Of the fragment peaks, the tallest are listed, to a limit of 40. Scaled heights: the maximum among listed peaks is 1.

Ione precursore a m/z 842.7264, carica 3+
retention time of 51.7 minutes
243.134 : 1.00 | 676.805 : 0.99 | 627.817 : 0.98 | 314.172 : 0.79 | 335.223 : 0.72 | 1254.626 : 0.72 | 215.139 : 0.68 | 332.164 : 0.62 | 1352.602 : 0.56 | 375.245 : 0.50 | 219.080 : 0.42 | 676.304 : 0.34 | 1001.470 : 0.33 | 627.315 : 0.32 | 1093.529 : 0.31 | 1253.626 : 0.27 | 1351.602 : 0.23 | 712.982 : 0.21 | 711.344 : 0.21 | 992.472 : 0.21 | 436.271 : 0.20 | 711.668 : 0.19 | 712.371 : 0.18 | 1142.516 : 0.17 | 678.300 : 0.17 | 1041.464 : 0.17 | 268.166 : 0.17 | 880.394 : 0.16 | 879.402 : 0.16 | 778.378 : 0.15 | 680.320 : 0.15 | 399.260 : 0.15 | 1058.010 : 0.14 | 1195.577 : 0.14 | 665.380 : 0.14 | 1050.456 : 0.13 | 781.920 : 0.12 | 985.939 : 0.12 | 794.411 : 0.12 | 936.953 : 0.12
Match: LEAIEDDSVK(+4)ETDSSS(ph)ASAATPSK(+4) [0.35]; LEAIEDDSVK(+4)ETDS(ph)SSASAATPSK(+4) [0.30]; LEAIEDDSVK(+4)ETDSS(ph)SASAATPSK(+4) [0.25]
The doubt is over which residue is modified.
From protein: Ubiquitin carboxyl-terminal hydrolase 14 (USP14, P54578); Location: 215-238; Taxon: Homo sapiens; Precursor neutral mass: 2525.157 Da
Ions assigned for the leading candidate: a2 215.14 | b2 243.13 | b3 314.17 | y3 335.22 | y4 436.27 | y7 665.38 | y19-98^2 936.95 | y19^2 985.94 | y20-98^2 1001.47 | y20-18^2 1041.46 | y20^2 1050.46 | y21-98^2 1058.01 | y22-98^2 1093.53 | y22^2 1142.52 | y13-98 1195.58

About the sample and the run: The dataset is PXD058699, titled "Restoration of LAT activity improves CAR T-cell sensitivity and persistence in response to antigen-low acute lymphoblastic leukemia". Sample from Homo sapiens. Protein digestion was performed with trypsin. MS/MS on Q Exactive HF-X, fragmentation by HCD.